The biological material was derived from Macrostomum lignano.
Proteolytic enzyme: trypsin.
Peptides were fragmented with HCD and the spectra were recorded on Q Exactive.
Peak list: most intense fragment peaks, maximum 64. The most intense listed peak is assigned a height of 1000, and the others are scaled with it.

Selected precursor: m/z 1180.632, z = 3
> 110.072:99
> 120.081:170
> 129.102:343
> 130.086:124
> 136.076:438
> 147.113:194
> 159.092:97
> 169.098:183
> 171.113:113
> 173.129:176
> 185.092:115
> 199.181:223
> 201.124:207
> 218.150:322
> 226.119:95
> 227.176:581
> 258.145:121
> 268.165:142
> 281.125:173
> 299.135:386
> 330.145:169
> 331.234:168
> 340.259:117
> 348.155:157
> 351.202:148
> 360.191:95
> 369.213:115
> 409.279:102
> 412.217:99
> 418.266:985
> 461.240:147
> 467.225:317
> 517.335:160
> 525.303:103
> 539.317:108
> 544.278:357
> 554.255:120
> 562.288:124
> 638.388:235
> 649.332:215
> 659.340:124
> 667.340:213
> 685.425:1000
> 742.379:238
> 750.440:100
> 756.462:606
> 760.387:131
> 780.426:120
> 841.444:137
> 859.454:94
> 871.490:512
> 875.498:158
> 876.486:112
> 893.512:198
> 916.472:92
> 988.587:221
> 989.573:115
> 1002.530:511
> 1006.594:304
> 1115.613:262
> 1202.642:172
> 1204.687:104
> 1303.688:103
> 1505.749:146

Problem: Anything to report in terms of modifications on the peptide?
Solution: No, none to report.

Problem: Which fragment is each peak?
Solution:
y1	147.113
y2	218.150
y3	331.234
y4	418.266
y5	517.335
y7	685.425
y8	756.462
y9	871.490
y10	1002.530
y11	1115.613
y12	1202.642
y13	1303.688
y15	1505.749
b2	227.176
b3	340.259
b6	638.388
b9	893.512
b10	1006.594
b12	1204.687
y1-18	129.102
y1-17	130.086
y2-17	201.124
b9-18	875.498
b9-17	876.486
b10-18	988.587
b10-17	989.573
a2	199.181
internal PA	169.098
internal GL	171.113
internal PS	185.092
internal TVG	258.145
internal PAV	268.165
internal PSN-18	281.125
internal PSN	299.135
internal PSY-18	330.145
internal PSY	348.155
internal PASL	369.213
internal LPSN	412.217
internal PSYL	461.240
internal PSNPA	467.225
internal PAVSLA	539.317
internal PSNPAS	554.255
internal PSYLT	562.288
internal PTPSYL	659.340
immonium Y	136.076

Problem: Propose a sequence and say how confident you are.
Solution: ILLPSNPASLPTPSYLTVGLSDTSLMDAPAVSLAK [99%]

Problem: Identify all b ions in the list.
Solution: b2, b3, b6, b9, b10 and b12.

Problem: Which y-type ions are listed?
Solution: y1, y2, y3, y4, y5, y7, y8, y9, y10, y11, y12, y13 and y15.

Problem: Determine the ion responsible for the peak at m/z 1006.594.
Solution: The peak at m/z 1006.594 is b10: the first 10 residues (ILLPSNPASL), charge 1+.